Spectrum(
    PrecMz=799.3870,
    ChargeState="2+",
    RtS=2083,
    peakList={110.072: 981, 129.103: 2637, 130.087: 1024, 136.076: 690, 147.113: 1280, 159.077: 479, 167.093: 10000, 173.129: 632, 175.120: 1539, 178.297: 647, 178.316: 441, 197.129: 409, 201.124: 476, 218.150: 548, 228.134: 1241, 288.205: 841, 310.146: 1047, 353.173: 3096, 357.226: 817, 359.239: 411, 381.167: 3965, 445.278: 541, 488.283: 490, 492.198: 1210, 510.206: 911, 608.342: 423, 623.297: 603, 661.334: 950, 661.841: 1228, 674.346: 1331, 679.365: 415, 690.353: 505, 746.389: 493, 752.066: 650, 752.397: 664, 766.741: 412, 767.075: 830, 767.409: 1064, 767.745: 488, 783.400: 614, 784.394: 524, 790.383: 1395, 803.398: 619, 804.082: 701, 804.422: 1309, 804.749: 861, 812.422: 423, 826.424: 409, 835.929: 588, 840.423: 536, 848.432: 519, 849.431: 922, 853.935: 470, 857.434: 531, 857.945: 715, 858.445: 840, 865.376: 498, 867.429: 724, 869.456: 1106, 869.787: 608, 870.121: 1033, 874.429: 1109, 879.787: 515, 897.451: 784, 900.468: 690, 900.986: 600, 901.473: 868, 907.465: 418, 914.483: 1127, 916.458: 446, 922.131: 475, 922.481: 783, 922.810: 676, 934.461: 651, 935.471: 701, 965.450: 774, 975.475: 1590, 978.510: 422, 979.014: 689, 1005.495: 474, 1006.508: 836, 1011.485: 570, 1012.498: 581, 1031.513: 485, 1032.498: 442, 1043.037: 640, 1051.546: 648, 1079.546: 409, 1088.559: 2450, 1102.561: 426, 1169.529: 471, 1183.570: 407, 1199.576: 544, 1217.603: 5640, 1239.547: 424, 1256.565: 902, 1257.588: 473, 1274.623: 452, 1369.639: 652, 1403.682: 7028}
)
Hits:
1. H[Carbamidomethyl]WELTAEGEEIAR (likely)
2. [Carbamidomethyl]-HWELTAEGEEIAR (long shot)
The fragments leave the site open.
Protein: Phenylalanine--tRNA ligase alpha subunit (FARSA, Q9Y285)
Species: Homo sapiens
Precursor neutral mass: 1596.759 Da
Marked peaks, taking the likeliest candidate: a1 167.093, y12 1403.682, y11 1217.603, b2 381.167, a2 353.173, y10 1088.559, y9 975.475, y1 175.120, precursor-H2O^2+ 790.383, y6 674.346, b3-H2O 492.198, y8 874.429, immonium H 110.072, b3 510.206, y7 803.398, b4 623.297, y4 488.283, y3 359.239

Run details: The sample analysed here came from Homo sapiens. The study asks whether phenylalanine impairs insulin signalling by modifying the insulin receptor. FLAG-tagged insulin receptor was expressed in HepG2 cells grown without or with methyl-phenylalanine, immunoprecipitated and analysed by LC-MS/MS to detect phenylalanylation of lysine 1057/1079 of the receptor beta chain. Conditions of this sample: strain: HepG2; material: cells; genotype: ectopic expression of FLAG-tagged insulin receptor; extract: anti-FLAG immunoprecipitation of insulin receptor, on-bead trypsin digest. Protease used: trypsin. The measurements used Orbitrap Fusion Lumos as the mass spectrometer and HCD for fragmentation.